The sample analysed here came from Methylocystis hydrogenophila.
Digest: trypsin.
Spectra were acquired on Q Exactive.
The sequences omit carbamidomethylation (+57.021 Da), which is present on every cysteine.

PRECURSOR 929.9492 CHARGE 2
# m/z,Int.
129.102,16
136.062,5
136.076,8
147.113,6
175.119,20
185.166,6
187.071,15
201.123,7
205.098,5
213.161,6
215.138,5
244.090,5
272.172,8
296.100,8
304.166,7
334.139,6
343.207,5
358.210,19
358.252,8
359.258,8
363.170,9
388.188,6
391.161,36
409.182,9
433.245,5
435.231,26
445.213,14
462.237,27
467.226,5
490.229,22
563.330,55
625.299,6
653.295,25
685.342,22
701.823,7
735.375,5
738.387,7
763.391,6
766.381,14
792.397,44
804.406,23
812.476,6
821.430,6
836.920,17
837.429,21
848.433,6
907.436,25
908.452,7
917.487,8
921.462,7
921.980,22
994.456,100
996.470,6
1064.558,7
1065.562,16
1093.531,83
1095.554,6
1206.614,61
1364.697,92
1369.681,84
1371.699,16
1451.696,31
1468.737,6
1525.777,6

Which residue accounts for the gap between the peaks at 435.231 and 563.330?
Gap of 128.099 observed, consistent with residue mass 128.095 for lysine (K).

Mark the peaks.
y1 = 175.119, y3 = 435.231, y4 = 563.330, y6 = 735.375, y7 = 792.397, y8 = 907.436, y9 = 994.456, y10 = 1093.531, y11 = 1206.614, y12 = 1369.681, y12++ = 685.342, y13 = 1468.737, y14 = 1525.777, y14++ = 763.391, y15++ = 836.920, b2 = 187.071, b3 = 334.139, b4 = 391.161, b5 = 490.229, b6 = 653.295, b7 = 766.381, y8-H2O++ = 445.213, y13-NH3 = 1451.696, a4 = 363.170, a5 = 462.237, a6 = 625.299, a7 = 738.387, int LV-CO = 185.166, int FG = 205.098, int LV = 213.161, int FGV = 304.166, int GVYL = 433.245, int FGVY = 467.226, immonium Y = 136.076, y15++ M+1 = 837.429

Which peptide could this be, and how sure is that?
* GEFGVYLVSDGGDKPYR 99%

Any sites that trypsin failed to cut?
None were missed.

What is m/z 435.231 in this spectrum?
The peak at m/z 435.231 is y3: the last 3 residues (PYR), charge 1+.

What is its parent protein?
NADH-quinone oxidoreductase subunit D (nuoD, A0A9W6GSY4, Methylocystis echinoides), residues 352 to 368; it is shared, with other genes numbering 1.